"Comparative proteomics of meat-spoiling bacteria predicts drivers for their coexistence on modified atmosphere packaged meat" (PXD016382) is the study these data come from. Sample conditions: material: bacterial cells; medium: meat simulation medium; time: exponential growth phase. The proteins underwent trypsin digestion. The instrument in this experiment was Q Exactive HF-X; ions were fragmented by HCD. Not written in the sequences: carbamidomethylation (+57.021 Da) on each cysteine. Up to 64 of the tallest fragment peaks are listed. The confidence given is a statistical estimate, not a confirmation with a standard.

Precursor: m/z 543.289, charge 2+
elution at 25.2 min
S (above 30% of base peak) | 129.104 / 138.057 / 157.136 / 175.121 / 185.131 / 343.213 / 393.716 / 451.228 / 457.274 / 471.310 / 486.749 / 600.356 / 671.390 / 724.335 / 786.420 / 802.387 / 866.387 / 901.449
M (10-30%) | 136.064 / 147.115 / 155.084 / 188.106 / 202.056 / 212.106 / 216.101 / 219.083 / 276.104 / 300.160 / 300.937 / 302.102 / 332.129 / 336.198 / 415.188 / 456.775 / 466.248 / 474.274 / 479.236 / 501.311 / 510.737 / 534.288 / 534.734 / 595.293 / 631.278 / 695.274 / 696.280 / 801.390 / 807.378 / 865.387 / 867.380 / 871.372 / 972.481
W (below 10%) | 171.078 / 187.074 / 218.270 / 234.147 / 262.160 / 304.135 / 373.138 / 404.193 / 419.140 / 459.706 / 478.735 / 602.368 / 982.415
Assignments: 175.12 is y(1) | 343.21 is y(3) | 471.31 is y(4) | 600.36 is y(5) | 671.39 is y(6) | 336.20 is y(6)^2 | 786.42 is y(7) | 393.72 is y(7)^2 | 901.45 is y(8) | 451.23 is y(8)^2 | 972.48 is y(9) | 486.75 is y(9)^2 | 185.13 is b(2) | 300.16 is b(3) | 415.19 is b(4) | 157.14 is a(2) | 534.29 is p-H2O^2 | 187.07 is internal AD | 302.10 is internal ADD | 373.14 is internal ADDA
Best match: LADDAEKPAR (0.99)
Modified residues: none; Formula: C45H76N14O17; Bonds covered: 8 of 9; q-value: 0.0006; Protein: Arginine--tRNA ligase (argS, A0AAW8RDA5); Taxon: Carnobacterium divergens; Neutral mass: 1084.563 Da; Peptide ends: one end was not made by the enzyme